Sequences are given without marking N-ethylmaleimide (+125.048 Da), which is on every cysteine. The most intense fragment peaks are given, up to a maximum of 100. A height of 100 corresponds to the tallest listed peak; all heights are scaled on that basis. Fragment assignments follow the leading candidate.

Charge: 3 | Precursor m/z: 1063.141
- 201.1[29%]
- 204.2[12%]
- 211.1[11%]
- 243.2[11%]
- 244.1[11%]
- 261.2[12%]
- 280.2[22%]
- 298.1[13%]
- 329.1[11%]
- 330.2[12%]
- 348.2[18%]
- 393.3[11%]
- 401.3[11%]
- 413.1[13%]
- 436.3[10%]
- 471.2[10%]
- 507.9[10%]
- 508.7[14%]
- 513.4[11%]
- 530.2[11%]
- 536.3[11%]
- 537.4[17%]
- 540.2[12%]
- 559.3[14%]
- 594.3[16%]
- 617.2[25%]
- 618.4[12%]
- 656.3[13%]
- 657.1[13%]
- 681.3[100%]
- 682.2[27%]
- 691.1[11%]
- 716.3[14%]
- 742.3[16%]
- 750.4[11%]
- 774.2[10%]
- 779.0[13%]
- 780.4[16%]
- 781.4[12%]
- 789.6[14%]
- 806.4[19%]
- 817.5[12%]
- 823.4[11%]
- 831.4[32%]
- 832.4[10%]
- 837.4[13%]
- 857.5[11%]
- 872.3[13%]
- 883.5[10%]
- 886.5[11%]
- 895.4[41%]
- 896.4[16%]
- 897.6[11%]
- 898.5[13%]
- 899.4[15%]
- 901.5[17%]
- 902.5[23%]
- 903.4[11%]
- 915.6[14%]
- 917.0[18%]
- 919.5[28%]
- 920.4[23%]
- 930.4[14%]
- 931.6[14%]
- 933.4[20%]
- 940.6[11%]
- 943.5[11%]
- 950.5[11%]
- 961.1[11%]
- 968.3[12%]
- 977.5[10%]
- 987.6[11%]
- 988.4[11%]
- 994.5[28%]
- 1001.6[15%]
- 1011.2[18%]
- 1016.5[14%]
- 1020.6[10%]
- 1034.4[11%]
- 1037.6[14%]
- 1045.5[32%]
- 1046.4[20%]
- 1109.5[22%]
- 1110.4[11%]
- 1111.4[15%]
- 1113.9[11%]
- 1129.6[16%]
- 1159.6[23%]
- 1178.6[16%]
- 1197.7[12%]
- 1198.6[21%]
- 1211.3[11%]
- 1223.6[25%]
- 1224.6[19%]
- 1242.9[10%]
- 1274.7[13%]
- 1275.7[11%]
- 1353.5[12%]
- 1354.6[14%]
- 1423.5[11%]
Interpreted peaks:
y3 436.3
y4 537.4
y5 594.3
y6 681.3
y7 780.4
y8 895.4
y9 994.5
y10 1109.5
y11 1223.6
y12 1354.6
b2 261.2
b3 348.2
b8 806.4
b9 919.5
b10 1016.5
b11 1129.6
b2-H2O 243.2
b3-H2O 330.2
b4-H2O 401.3
b12-H2O 1198.6
y6 isotope 682.2
y8 isotope 896.4
y10 isotope 1110.4
y11 isotope 1224.6
Sequences that fit:
1) LM(+15.99)SANASDLPLSIECFMNDVDVSGTM(+15.99)NR (high, 99%)
Calculated monoisotopic mass: 3186.3978 Da
Explained intensity: 33%
Backbone bonds with an ion: 16 of 27
Organism: Homo sapiens
Residues the ladder does not order: L1-M2, A4-D8, S12-F16, M26-R28

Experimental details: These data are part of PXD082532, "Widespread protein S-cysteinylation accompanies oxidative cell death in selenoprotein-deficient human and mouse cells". The study's record names Homo sapiens and Mus musculus. The sample: extract: in-gel tryptic digest. Protease: trypsin. How were the spectra acquired? On Orbitrap Fusion Lumos, using HCD. The fragment scans are low resolution (about ±0.5 m/z).